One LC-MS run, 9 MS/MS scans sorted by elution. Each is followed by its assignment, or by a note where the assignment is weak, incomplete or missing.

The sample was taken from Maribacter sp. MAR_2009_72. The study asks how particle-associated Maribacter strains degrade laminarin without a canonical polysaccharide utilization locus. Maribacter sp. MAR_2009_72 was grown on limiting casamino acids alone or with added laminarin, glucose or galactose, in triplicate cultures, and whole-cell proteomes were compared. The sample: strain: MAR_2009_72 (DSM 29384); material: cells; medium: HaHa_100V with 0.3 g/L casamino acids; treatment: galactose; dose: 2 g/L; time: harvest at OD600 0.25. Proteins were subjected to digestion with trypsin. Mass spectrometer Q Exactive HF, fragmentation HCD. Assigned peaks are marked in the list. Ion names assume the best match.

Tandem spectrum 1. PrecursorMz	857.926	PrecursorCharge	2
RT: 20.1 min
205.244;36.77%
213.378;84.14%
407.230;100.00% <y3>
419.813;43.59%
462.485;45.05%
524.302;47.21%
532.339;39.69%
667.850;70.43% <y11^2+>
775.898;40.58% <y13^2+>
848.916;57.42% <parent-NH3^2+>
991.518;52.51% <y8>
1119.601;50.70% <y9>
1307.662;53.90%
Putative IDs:
#1 YSESQKEAERVPYK as its M+1 isotope (0.90)
Modifications: none
Chemical formula: C75H116N20O26
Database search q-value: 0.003
Neutral mass: 1713.837 Da (M+1 peak)
Stretches of unproven order: S2-E3, S4-Q5, E7-V11, P12-K14

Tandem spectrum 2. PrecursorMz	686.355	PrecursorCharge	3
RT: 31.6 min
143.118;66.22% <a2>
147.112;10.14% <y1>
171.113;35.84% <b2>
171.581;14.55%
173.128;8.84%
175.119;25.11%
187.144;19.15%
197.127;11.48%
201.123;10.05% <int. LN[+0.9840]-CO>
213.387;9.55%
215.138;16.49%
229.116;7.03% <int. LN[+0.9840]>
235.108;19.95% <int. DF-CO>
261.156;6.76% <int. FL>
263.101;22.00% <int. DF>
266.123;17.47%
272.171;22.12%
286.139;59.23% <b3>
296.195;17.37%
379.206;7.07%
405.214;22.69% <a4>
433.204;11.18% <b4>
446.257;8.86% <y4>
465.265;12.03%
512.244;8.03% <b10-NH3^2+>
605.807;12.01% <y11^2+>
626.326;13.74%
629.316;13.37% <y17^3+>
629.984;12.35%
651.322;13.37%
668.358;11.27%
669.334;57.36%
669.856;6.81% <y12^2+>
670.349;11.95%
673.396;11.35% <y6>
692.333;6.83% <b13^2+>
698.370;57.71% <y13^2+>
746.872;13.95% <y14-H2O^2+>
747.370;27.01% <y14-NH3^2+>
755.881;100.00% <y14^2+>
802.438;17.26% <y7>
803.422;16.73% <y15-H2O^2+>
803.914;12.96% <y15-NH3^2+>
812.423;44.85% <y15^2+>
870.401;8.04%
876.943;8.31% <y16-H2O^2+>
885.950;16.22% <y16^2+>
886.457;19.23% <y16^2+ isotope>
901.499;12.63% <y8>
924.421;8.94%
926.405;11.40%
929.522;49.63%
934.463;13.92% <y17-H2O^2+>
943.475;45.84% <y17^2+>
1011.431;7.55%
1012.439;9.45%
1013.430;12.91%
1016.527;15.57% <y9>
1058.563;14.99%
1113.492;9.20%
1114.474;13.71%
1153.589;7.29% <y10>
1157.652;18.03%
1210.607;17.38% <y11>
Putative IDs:
#1 AVDFLN[+0.9840]GKGHDVEARPTTK as its M+1 isotope (0.90)
Modifications: deamidation on N6
Chemical formula: C89H142N26O30
Neutral mass: 2056.043 Da (M+1 peak)
Stretches of unproven order: A1-V2, A14-R15, P16-T18

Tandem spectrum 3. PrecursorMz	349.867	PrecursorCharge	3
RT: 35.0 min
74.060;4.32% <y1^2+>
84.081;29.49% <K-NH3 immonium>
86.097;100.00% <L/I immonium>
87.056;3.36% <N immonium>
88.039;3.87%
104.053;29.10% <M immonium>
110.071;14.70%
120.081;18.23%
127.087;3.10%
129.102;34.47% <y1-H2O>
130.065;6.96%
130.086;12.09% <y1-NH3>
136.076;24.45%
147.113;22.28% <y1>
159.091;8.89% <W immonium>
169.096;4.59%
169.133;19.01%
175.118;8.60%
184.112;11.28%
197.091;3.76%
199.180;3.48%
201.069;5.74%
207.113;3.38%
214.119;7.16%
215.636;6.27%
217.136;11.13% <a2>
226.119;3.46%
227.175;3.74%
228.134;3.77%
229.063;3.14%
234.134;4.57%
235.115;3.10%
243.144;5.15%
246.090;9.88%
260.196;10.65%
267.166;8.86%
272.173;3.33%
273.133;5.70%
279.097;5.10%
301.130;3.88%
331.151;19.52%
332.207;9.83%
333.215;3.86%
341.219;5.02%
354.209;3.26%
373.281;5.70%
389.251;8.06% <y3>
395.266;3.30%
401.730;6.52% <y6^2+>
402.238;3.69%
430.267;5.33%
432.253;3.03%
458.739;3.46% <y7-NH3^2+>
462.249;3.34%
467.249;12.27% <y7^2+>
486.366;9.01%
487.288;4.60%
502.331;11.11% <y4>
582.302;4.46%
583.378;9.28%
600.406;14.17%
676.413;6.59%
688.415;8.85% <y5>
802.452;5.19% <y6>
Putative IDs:
#1 LMNWLNKK as its M+1 isotope (0.99)
Modifications: none
Chemical formula: C48H79N13O11S
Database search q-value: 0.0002
Neutral mass: 1046.579 Da (M+1 peak)
Stretches of unproven order: N6-K7

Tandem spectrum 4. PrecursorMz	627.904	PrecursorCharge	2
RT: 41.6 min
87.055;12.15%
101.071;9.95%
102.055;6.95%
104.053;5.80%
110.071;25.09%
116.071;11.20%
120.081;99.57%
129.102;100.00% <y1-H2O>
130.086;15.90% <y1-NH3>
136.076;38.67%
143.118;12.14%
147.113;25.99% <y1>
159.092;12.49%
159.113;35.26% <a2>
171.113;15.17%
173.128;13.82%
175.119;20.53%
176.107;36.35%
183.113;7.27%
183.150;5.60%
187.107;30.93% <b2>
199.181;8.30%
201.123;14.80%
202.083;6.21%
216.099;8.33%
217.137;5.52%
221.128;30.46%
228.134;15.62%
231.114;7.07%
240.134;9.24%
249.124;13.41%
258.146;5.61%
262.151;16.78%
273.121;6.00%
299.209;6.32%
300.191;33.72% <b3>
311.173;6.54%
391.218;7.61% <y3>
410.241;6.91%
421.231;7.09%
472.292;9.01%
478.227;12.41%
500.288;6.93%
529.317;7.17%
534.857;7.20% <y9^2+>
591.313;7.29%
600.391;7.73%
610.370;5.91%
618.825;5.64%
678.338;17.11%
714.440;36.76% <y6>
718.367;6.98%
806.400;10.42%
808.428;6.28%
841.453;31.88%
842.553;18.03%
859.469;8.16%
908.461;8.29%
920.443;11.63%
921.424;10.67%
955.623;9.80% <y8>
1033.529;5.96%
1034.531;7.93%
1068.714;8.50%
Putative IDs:
#1 SVLIKPIITE[+14.0157]K (0.75)
#2 another sequence or form (0.25)
Neutral mass: 1253.793 Da

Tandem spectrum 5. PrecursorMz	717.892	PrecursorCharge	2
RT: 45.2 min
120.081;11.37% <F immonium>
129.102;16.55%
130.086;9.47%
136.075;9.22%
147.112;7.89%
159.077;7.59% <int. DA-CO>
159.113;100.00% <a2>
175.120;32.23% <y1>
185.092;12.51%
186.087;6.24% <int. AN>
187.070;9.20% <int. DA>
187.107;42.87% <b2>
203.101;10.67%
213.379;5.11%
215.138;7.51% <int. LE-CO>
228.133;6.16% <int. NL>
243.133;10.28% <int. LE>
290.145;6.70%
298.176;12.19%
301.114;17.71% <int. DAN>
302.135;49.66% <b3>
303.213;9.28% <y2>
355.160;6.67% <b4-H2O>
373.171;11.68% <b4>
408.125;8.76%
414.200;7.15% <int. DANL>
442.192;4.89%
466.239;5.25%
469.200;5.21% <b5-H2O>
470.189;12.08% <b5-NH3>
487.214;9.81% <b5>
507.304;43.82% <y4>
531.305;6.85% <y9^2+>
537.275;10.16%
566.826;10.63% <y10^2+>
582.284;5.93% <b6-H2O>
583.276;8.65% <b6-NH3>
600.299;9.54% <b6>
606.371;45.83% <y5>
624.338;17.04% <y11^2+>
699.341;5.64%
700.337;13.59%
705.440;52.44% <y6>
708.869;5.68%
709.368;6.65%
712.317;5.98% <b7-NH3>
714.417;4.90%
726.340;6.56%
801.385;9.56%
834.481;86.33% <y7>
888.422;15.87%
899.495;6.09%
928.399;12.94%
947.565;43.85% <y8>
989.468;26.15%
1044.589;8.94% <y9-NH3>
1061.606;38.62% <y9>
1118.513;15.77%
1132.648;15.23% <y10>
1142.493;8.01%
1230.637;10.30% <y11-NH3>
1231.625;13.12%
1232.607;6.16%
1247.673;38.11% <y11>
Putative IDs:
#1 SVDANLEVVGFKR as its M+1 isotope (0.99)
Modifications: none
Chemical formula: C63H104N18O20
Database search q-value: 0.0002
Neutral mass: 1433.769 Da (M+1 peak)
Stretches of unproven order: S1-V2, G10-F11

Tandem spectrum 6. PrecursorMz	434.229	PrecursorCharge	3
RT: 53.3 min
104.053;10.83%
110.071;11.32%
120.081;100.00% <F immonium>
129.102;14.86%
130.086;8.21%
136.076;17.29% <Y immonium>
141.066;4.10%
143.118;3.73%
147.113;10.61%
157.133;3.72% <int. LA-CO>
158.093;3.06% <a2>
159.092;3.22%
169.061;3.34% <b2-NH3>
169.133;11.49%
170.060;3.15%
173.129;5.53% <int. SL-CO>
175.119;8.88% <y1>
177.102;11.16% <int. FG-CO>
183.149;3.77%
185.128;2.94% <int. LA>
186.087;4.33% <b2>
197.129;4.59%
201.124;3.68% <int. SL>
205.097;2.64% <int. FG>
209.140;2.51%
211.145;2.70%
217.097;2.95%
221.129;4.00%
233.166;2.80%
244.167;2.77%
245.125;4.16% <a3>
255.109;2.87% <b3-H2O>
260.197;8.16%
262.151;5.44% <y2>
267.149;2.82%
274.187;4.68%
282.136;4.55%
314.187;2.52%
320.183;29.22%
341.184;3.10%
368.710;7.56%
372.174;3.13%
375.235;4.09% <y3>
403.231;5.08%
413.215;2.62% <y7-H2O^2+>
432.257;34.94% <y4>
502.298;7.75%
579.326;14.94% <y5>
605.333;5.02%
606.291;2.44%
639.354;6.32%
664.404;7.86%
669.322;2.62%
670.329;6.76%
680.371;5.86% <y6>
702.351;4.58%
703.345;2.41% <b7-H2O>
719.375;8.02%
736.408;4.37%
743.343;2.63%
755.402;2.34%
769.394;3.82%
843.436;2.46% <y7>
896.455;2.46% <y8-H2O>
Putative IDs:
#1 ANSLAYTFGISR as its M+1 isotope (0.99)
Modifications: none
Chemical formula: C58H90N16O18
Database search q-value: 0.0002
Neutral mass: 1299.665 Da (M+1 peak)
Stretches of unproven order: A1-N2, S3-A5

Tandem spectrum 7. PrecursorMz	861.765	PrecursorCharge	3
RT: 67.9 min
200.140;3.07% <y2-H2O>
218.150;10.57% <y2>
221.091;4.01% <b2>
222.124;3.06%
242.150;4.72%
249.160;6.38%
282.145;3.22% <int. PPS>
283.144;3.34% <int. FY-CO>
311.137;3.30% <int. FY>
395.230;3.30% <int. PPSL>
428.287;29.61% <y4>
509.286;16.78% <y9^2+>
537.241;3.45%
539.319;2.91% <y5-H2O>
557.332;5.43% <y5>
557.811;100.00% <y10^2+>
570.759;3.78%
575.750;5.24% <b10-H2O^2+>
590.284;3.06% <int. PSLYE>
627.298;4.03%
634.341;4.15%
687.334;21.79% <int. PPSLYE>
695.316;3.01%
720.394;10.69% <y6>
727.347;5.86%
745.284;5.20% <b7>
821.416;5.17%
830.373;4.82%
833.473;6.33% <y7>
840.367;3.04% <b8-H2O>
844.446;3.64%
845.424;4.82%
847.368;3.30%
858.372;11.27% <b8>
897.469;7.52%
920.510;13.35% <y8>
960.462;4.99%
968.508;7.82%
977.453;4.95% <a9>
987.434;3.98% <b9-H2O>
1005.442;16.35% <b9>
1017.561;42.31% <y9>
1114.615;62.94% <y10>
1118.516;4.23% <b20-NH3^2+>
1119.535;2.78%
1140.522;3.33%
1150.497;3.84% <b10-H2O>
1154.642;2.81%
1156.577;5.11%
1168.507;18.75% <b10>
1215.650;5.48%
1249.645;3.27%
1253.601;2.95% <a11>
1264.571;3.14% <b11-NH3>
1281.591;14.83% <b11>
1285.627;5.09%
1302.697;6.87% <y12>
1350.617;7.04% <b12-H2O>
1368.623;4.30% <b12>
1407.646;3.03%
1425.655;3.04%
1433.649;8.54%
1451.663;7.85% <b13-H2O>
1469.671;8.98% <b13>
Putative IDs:
#1 YGTN[+0.9840]GNHIFYLSTPPSLYEPIAK (0.80)
#2 YGTNGN[+0.9840]HIFYLSTPPSLYEPIAK (0.15)
Positional isomers that this scan does not fully resolve.
Neutral mass: 2582.273 Da

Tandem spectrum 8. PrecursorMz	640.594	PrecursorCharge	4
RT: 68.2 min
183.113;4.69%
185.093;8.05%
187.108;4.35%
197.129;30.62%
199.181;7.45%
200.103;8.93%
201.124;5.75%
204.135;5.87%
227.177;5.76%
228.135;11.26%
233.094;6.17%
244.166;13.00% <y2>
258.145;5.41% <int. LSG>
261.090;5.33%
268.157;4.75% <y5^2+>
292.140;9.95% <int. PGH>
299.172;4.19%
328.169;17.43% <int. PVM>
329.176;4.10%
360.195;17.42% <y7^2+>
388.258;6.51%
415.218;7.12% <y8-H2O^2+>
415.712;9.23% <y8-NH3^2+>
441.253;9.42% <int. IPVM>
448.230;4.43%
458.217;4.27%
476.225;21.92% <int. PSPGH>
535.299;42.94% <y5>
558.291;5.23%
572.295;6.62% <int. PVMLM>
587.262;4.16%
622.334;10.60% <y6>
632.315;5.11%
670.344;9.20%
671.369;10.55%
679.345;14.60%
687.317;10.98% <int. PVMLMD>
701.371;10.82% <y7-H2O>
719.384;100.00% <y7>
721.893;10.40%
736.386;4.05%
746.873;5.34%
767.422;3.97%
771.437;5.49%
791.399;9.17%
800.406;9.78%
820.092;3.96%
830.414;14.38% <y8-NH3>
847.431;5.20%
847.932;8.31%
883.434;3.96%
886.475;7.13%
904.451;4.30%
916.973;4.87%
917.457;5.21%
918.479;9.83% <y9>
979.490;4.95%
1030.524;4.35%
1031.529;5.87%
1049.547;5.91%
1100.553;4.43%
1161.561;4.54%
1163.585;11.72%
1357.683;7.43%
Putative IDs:
#1 GIPVMLMDLKGDLSGLAQPSPGHPK as its M+1 isotope (0.90)
Modifications: none
Chemical formula: C113H188N30O33S2
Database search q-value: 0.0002
Neutral mass: 2558.347 Da (M+1 peak)
Stretches of unproven order: G1-L16, A17-Q18, P21-H23, P24-K25

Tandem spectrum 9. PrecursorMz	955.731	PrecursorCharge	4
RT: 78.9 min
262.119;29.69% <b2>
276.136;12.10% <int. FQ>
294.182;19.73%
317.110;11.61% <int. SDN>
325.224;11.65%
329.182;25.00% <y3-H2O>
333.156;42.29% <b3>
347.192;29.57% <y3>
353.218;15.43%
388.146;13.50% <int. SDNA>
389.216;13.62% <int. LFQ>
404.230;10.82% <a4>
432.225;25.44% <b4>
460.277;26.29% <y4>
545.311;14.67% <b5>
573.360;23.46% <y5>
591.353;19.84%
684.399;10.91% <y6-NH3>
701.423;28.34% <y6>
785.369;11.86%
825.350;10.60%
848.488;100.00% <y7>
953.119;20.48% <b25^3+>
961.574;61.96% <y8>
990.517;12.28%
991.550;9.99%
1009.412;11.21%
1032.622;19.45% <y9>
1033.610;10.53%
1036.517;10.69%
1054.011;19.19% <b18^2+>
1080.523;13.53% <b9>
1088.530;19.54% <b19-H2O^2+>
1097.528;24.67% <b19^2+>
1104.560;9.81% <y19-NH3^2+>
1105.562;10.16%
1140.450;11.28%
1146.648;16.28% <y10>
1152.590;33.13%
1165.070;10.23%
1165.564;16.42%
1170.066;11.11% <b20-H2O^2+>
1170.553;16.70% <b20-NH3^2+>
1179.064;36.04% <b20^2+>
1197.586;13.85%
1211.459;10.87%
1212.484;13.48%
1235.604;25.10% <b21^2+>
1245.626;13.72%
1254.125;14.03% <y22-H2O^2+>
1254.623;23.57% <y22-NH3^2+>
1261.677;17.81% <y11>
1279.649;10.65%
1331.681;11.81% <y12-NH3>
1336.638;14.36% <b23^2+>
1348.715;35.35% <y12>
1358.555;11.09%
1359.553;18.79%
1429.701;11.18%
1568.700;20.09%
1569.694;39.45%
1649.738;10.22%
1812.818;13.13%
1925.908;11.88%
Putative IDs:
#1 FNAVIYKEDNVQGDREIDSYISDNALFQLLEAK as its M+2 isotope (0.99)
Modifications: none
Chemical formula: C170H261N43O57
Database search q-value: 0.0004
Neutral mass: 3818.895 Da (M+2 peak)
Stretches of unproven order: F1-N2, Y6-D9, N10-D18, E31-K33